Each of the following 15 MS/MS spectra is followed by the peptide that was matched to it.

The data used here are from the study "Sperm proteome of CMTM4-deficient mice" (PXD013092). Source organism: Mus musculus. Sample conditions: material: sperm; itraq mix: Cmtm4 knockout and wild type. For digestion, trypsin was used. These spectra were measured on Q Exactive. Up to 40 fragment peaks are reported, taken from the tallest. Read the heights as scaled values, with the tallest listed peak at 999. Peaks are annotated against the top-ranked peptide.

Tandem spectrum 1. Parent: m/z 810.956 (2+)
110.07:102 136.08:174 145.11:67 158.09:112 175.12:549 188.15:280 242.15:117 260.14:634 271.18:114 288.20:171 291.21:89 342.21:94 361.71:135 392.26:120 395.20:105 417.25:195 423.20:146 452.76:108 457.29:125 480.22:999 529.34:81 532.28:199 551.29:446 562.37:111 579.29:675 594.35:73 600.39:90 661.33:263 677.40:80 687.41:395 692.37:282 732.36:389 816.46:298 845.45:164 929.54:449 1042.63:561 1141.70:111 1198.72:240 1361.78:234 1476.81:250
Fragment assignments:
175.12: y1
288.20: y2
529.34: y5
600.39: y6
687.41: y7
816.46: y8
929.54: y9
1042.63: y10
1141.70: y11
1198.72: y12
1361.78: y13
260.14: b1
423.20: b2
480.22: b3
579.29: b4
692.37: b5
158.09: y1-NH3
271.18: y2-NH3
342.21: y3-NH3
395.20: a2
551.29: a4
242.15: int. AGI
136.08: imm(Y)
145.11: intact tag
Best candidate: [iTRAQ4plex]-DYGVLLESAGIALR (confidence 99%)

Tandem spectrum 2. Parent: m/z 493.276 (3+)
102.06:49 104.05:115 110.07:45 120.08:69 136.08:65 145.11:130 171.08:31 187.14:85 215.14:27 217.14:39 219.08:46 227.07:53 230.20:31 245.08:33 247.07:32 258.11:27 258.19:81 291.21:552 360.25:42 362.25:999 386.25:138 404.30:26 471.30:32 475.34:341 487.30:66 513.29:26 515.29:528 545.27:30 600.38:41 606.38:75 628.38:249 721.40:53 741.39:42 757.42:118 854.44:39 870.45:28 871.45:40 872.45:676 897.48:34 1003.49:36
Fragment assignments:
291.21: y1
362.25: y2
475.34: y3
606.38: y4
721.40: y5
258.19: b1
386.25: b2
515.29: b3
628.38: b4
757.42: b5
872.45: b6
1003.49: b7
854.44: b6-H2O
230.20: a1
487.30: a3
600.38: a4
219.08: int. DM-CO
227.07: int. ED-H2O
245.08: int. ED
247.07: int. DM
258.11: int. QE
102.06: imm(E)
104.05: imm(M)
145.11: intact tag
Best candidate: [iTRAQ4plex]-IQELEDMLAK[iTRAQ4plex] (confidence 99%)

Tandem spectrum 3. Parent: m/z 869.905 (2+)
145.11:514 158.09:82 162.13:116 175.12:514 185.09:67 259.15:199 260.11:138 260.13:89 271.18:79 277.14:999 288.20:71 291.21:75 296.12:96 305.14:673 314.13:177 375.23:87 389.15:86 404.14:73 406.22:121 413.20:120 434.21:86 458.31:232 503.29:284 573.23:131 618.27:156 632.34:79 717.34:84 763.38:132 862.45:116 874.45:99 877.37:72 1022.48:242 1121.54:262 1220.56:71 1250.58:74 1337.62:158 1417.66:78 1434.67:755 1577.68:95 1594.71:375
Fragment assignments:
175.12: y1
288.20: y2
375.23: y3
503.29: y4
632.34: y5
763.38: y6
862.45: y7
1022.48: y8
1121.54: y9
1250.58: y10
1337.62: y11
1434.67: y12
305.14: b1
618.27: b4
717.34: b5
877.37: b6
158.09: y1-NH3
271.18: y2-NH3
1417.66: y12-NH3
277.14: a1
185.09: int. PS
260.11: int. VC[Carbamidomethyl]
296.12: int. PSE-H2O
314.13: int. PSE
389.15: int. EVC[Carbamidomethyl]
413.20: int. PSEV
573.23: int. PSEVC[Carbamidomethyl]
145.11: intact tag
Best candidate: [iTRAQ4plex]-C[Carbamidomethyl]PSEVC[Carbamidomethyl]VMEQSLR (confidence 99%)

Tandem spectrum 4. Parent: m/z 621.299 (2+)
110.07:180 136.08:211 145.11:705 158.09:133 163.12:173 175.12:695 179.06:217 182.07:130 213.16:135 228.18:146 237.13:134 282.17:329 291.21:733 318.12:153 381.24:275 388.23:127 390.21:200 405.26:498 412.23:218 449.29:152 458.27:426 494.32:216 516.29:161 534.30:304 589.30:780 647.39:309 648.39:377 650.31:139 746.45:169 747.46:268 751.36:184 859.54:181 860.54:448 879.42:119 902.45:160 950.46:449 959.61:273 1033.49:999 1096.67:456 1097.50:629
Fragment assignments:
175.12: y1
650.31: y5
751.36: y6
879.42: y7
950.46: y8
158.09: y1-NH3
318.12: y2-NH3
589.30: prec-CH4SO 2+
145.11: intact tag
Best candidate: [iTRAQ4plex]-M[Oxidation]AQTMLAC[Carbamidomethyl]R (confidence 90%)

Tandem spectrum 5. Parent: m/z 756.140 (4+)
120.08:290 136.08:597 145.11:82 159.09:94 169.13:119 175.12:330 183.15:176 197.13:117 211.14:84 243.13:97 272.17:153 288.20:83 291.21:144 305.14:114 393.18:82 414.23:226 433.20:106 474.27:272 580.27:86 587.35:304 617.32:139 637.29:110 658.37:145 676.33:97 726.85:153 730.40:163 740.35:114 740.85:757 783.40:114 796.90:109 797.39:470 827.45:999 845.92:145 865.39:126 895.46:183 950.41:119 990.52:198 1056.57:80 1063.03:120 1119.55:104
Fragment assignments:
175.12: y1
617.32: y4
730.40: y5
827.45: y6
414.23: y6 2+
990.52: y7
1119.55: y8
305.14: b1
433.20: b2
580.27: b3
637.29: b4
950.41: b7
676.33: b9 2+
740.85: b10 2+
797.39: b11 2+
845.92: b12 2+
895.46: b13 2+
169.13: int. PV-CO
183.15: int. IP-CO
197.13: int. PV
211.14: int. IP
243.13: int. EI
120.08: imm(F)
136.08: imm(Y)
159.09: imm(W)
145.11: intact tag
Best candidate: [iTRAQ4plex]-C[Carbamidomethyl]QFGPTDK[iTRAQ4plex]EEIPVLEYPLQQWR (confidence 99%)

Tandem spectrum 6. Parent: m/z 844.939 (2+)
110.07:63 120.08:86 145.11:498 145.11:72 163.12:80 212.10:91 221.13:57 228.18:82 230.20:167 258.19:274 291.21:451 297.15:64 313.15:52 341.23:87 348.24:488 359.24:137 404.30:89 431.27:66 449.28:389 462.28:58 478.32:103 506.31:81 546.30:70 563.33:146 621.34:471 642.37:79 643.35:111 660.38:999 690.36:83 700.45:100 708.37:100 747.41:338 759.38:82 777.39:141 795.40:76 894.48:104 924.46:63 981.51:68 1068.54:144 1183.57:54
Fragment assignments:
291.21: y1
348.24: y2
449.28: y3
563.33: y4
660.38: y5
747.41: y6
894.48: y7
981.51: y8
1068.54: y9
1183.57: y10
258.19: b1
359.24: b2
506.31: b3
621.34: b4
708.37: b5
795.40: b6
431.27: y3-H2O
546.30: y4-NH3
642.37: y5-H2O
643.35: y5-NH3
341.23: b2-H2O
690.36: b5-H2O
777.39: b6-H2O
924.46: b7-H2O
230.20: a1
478.32: a3
212.10: int. PN
313.15: int. PNT
120.08: imm(F)
145.11: intact tag
Best candidate: [iTRAQ4plex]-LTFDSSFSPNTGK[iTRAQ4plex] (confidence 99%)

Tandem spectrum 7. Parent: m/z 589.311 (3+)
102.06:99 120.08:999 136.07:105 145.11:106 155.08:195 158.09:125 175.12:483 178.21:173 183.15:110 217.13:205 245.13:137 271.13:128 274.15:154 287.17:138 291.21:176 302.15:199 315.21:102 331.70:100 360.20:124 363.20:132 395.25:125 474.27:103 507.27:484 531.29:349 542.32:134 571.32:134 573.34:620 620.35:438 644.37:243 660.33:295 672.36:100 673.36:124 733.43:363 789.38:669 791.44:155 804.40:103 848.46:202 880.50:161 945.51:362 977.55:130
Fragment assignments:
175.12: y1
360.20: y3
507.27: y4
620.35: y5
733.43: y6
880.50: y7
977.55: y8
315.21: b2
531.29: b4
660.33: b5
789.38: b6
158.09: y1-NH3
217.13: int. PF-CO
245.13: int. PF
102.06: imm(E)
120.08: imm(F)
145.11: intact tag
Best candidate: [iTRAQ4plex]-AVTDEEPFLIFANR (confidence 99%)

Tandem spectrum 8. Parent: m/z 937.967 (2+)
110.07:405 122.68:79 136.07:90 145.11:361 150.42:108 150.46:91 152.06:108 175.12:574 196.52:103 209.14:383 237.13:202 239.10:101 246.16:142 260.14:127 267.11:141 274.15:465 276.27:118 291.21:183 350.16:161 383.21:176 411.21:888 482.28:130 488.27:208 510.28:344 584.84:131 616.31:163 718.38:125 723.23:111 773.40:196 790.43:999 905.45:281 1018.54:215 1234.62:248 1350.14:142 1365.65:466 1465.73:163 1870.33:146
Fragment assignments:
175.12: y1
790.43: y5
905.45: y6
1018.54: y7
1234.62: y9
1365.65: y10
274.15: b1
411.21: b2
510.28: b3
773.40: y5-NH3
246.16: a1
383.21: a2
482.28: a3
209.14: int. HV-CO
237.13: int. HV
616.31: int. DNNK[iTRAQ4plex]
110.07: imm(H)
145.11: intact tag
Best candidate: [iTRAQ4plex]-EHVMSEIDNNK[iTRAQ4plex]DR (confidence 99%)

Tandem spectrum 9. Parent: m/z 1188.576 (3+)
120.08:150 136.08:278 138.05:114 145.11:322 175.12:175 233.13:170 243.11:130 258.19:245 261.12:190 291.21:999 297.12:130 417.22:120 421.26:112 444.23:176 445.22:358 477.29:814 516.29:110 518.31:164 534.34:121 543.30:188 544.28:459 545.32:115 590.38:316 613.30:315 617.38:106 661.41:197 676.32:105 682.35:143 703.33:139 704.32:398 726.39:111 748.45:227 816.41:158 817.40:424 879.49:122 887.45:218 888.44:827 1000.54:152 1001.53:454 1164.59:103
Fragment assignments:
291.21: y1
477.29: y2
590.38: y3
661.41: y4
748.45: y5
879.49: y6
444.23: b3
543.30: b4
703.33: b5
816.41: b6
887.45: b7
1000.54: b8
243.11: int. NQ
120.08: imm(F)
136.08: imm(Y)
145.11: intact tag
Best candidate: [iTRAQ4plex]-NGQVC[Carbamidomethyl]LALYGDGAANQGQVFEAYNMSALWK[iTRAQ4plex] (confidence 90%)

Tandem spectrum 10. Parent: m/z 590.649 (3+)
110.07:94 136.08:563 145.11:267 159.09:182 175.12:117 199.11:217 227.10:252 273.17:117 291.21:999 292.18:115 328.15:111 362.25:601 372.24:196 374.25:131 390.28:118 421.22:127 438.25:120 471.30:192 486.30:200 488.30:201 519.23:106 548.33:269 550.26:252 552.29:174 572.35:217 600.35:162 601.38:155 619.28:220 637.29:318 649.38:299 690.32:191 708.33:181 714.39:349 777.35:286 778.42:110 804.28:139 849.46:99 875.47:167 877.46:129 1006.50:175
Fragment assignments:
291.21: y1
438.25: y2
552.29: y3
273.17: b1
372.24: b2
471.30: b3
600.35: b4
714.39: b6
877.46: b7
1006.50: b8
374.25: y2-CH4SO
421.22: y2-NH3
488.30: y3-CH4SO
601.38: y4-CH4SO
875.47: y6-H2O
572.35: a4
849.46: a7
136.08: imm(Y)
145.11: intact tag
Best candidate: [iTRAQ4plex]-QVVEGGYEVLNM[Oxidation]K[iTRAQ4plex] (confidence 99%)

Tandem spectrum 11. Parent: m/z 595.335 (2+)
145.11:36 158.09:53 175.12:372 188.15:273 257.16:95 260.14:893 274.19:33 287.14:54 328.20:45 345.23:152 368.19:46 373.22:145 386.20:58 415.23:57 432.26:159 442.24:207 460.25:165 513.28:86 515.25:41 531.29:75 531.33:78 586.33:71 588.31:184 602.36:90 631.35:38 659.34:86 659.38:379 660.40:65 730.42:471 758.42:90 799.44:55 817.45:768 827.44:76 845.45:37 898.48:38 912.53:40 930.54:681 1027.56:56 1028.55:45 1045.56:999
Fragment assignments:
175.12: y1
274.19: y2
345.23: y3
432.26: y4
531.33: y5
602.36: y6
659.38: y7
730.42: y8
817.45: y9
930.54: y10
260.14: b1
373.22: b2
460.25: b3
531.29: b4
588.31: b5
758.42: b7
845.45: b8
158.09: y1-NH3
257.16: y2-NH3
328.20: y3-NH3
415.23: y4-NH3
799.44: y9-H2O
912.53: y10-H2O
442.24: b3-H2O
513.28: b4-H2O
827.44: b8-H2O
898.48: b9-H2O
586.33: prec-H2O 2+
287.14: int. SAGA
145.11: intact tag
Best candidate: [iTRAQ4plex]-DLSAGAVSAVR (confidence 99%)

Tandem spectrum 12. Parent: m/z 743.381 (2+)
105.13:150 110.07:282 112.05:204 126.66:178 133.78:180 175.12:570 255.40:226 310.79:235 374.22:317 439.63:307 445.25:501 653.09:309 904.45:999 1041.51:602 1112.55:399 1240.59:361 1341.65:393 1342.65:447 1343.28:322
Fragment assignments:
175.12: y1
904.45: y8
1041.51: y9
1112.55: y10
1240.59: y11
374.22: b2
445.25: b3
110.07: imm(H)
Best candidate: [iTRAQ4plex]-TQAHSTQNLGER (confidence 90%)

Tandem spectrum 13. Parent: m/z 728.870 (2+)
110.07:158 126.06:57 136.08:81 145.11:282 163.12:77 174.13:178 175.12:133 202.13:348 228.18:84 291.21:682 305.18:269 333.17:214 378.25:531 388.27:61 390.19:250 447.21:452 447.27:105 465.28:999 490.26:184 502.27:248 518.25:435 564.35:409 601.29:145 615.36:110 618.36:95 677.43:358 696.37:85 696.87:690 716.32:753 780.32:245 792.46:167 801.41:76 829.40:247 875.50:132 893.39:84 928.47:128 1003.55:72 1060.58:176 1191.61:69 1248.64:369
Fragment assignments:
291.21: y1
378.25: y2
465.28: y3
564.35: y4
677.43: y5
792.46: y6
202.13: b1
333.17: b2
390.19: b3
447.21: b4
518.25: b5
780.32: b7
893.39: b8
447.27: y3-H2O
875.50: y7-CH4SO
1003.55: y9-CH4SO
1060.58: y10-CH4SO
1191.61: y11-CH4SO
601.29: b6-CH4SO
716.32: b7-CH4SO
829.40: b8-CH4SO
928.47: b9-CH4SO
174.13: a1
305.18: a2
490.26: a5
696.87: prec-CH4SO 2+
145.11: intact tag
Best candidate: [iTRAQ4plex]-GMGGAM[Oxidation]DLVSSK[iTRAQ4plex] (confidence 99%)

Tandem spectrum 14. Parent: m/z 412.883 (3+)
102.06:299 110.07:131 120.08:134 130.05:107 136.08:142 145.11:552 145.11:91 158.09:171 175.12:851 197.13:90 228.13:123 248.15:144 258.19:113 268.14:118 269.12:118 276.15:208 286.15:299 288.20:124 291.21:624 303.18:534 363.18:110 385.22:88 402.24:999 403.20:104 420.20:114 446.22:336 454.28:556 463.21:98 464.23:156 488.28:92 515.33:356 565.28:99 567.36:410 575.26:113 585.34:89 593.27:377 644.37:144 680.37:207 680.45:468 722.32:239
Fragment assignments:
175.12: y1
303.18: y2
402.24: y3
515.33: y4
644.37: y5
276.15: b1
363.18: b2
464.23: b3
593.27: b4
722.32: b5
158.09: y1-NH3
286.15: y2-NH3
385.22: y3-NH3
446.22: b3-H2O
575.26: b4-H2O
248.15: a1
565.28: a4
228.13: int. VQ
102.06: imm(E)
145.11: intact tag
Best candidate: [iTRAQ4plex]-MSTEEIVQR (confidence 99%)

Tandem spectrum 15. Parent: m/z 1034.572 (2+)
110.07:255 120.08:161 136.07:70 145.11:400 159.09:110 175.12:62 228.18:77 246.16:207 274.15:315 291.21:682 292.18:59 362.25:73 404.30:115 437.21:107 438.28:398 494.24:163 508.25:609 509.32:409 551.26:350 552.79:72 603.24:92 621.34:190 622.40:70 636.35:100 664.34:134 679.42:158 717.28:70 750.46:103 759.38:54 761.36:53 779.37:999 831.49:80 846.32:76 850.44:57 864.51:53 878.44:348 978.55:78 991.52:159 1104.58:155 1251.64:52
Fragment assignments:
291.21: y1
438.28: y2
509.32: y3
622.40: y4
679.42: y5
750.46: y6
864.51: y7
978.55: y8
274.15: b1
437.21: b2
494.24: b3
551.26: b4
664.34: b5
779.37: b6
878.44: b7
991.52: b8
761.36: b6-H2O
246.16: a1
636.35: a5
850.44: a7
120.08: imm(F)
136.07: imm(Y)
145.11: intact tag
Best candidate: [iTRAQ4plex]-EYGGLDVLVNNAGIAFK[iTRAQ4plex] (confidence 99%)